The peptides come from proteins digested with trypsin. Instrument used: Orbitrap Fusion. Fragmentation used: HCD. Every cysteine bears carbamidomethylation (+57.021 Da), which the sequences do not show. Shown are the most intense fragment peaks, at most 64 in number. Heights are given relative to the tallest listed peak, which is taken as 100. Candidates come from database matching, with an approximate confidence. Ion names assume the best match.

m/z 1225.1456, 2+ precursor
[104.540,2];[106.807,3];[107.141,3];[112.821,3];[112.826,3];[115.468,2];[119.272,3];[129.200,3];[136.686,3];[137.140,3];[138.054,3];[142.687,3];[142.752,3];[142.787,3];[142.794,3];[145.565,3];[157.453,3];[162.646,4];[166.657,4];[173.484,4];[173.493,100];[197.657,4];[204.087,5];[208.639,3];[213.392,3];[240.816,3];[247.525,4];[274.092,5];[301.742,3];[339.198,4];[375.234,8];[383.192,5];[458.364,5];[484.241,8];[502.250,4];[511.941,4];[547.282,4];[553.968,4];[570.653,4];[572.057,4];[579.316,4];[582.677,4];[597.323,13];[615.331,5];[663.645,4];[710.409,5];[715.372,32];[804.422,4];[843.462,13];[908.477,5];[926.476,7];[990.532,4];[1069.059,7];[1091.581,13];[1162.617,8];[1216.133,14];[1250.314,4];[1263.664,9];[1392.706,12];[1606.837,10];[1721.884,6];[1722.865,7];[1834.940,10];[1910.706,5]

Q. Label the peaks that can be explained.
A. 375.234 (y3), 484.241 (b5-H2O), 502.250 (b5), 547.282 (y5), 597.323 (b6-H2O), 615.331 (b6), 710.409 (b7-H2O), 715.372 (y7), 926.476 (b9-H2O), 990.532 (y9), 1091.581 (y10), 1162.617 (y11), 1216.133 (prec-H2O^2+), 1263.664 (y12), 1392.706 (y13), 1834.940 (y17)

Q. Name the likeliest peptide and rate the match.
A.
* EAITSIIDTLETATFKPAGDISR 0.98

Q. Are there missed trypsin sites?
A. None.

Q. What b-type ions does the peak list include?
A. b5 and b6.

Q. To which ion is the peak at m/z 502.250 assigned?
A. m/z 502.250 is due to b5, that is, the first 5 residues (EAITS), charge 1+.

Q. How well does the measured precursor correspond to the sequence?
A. m/z calculated: 1225.1447. Resulting error: +0.8 ppm.